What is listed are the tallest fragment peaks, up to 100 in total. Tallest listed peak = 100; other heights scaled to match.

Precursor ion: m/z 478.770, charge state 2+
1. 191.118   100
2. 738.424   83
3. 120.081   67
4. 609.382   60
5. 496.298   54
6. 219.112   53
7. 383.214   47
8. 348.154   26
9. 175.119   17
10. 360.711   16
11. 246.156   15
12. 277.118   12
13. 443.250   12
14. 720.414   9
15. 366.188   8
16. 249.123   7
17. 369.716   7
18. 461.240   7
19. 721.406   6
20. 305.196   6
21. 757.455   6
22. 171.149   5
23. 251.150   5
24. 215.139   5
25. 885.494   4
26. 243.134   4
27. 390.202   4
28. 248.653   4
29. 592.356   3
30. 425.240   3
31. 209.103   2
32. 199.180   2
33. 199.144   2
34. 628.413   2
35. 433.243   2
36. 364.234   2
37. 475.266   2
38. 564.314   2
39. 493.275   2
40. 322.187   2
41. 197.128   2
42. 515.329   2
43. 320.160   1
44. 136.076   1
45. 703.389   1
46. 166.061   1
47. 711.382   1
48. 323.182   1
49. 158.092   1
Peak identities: 120.081 imm(F), 158.092 y1-NH3, 175.119 y1, 191.118 a2, 209.103 internal HA, 215.139 internal EL-CO, 219.112 b2, 243.134 internal EL, 246.156 y2, 248.653 y4++, 249.123 internal FE-CO, 251.150 internal IH, 277.118 internal FE, 305.196 y5++, 320.160 a3, 322.187 internal IHA, 348.154 b3, 360.711 y6-H2O++, 364.234 internal LIH, 366.188 y3-NH3, 369.716 y6++, 383.214 y3, 390.202 internal FEL, 433.243 a4, 443.250 y7++, 461.240 b4, 493.275 internal ELIH, 496.298 y4, 592.356 y5-NH3, 609.382 y5, 711.382 b6, 720.414 y6-H2O, 738.424 y6, 885.494 y7
Proposed sequence: AFELIHAR
Probability correct: 99%
Mods: none
Calculated mass: 955.5240 Da
Matched intensity: 94%
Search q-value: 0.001
Specificity: one end was not made by the enzyme
Stretches of unproven order: none

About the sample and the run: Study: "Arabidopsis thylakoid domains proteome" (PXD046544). The material is from Arabidopsis thaliana. Sample details: strain: Col-0; genotype: wild type; material: thylakoid grana fraction. Digested with trypsin. Acquisition: HCD on Q Exactive.